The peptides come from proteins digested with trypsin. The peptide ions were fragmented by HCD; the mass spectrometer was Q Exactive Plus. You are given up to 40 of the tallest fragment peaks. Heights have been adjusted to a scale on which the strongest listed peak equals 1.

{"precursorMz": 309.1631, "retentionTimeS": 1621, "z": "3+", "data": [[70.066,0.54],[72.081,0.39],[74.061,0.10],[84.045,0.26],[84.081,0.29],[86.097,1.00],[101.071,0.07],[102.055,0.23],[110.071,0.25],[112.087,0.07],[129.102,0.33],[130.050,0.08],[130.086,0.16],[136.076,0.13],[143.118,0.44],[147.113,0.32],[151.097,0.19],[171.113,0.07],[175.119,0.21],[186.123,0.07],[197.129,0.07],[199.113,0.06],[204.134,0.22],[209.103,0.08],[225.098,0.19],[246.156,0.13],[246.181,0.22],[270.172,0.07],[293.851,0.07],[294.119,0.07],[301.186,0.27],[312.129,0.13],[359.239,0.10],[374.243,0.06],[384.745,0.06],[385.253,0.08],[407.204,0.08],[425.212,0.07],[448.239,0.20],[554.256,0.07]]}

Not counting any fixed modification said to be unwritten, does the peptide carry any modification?
Nope.

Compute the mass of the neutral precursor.
924.467 Da, which is the difference m/z − 1.00728 multiplied by 3.

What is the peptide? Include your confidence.
SHSLEAPGK
Assignment confidence: 0.99

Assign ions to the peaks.
70.066 (immonium P) | 74.061 (y1^2+) | 84.045 (immonium E-18) | 84.081 (immonium K-17) | 86.097 (immonium L/I) | 102.055 (immonium E) | 110.071 (immonium H) | 129.102 (y1-18) | 130.086 (y1-17) | 147.113 (y1) | 151.097 (y3^2+) | 186.123 (y2-18) | 204.134 (y2) | 225.098 (b2) | 294.119 (b3-18) | 301.186 (y3) | 312.129 (b3) | 407.204 (b4-18) | 425.212 (b4) | 554.256 (b5)

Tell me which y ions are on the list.
y1, y2 and y3.

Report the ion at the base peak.
It is immonium L/I at m/z 86.097: the immonium ion of leucine or isoleucine.